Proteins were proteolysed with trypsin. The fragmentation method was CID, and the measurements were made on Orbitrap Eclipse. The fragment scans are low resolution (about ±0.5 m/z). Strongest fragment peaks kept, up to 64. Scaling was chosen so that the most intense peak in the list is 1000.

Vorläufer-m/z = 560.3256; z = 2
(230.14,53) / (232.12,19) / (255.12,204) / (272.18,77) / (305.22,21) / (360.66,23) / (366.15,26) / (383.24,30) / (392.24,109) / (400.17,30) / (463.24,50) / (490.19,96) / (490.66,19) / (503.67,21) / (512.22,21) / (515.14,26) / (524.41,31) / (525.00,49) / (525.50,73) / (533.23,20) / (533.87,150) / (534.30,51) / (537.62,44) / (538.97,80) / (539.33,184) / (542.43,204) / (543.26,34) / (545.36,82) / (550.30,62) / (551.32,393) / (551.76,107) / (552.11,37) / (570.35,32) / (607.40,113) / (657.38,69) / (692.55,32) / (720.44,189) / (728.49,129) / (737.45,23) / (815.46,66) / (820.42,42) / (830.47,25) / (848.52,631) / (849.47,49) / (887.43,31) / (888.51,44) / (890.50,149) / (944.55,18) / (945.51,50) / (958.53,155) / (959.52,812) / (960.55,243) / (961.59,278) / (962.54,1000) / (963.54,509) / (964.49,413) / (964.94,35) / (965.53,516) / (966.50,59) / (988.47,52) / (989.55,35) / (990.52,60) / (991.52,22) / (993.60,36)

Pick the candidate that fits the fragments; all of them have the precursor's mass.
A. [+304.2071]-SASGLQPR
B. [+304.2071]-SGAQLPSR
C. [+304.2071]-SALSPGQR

Answer: A, [+304.2071]-SASGLQPR.

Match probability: 99%
Fragment assignments: 272.18 = y2+, 400.17 = y3+, 570.35 = y5+, 657.38 = y6+, 728.49 = y7+, 392.24 = b1+, 463.24 = b2+, 550.30 = b3+, 607.40 = b4+, 720.44 = b5+, 848.52 = b6+, 945.51 = b7+, 255.12 = y2-NH3+, 383.24 = y3-NH3+, 830.47 = b6-H2O+, 551.32 = precursor-H2O++, 849.47 = b6+ M+1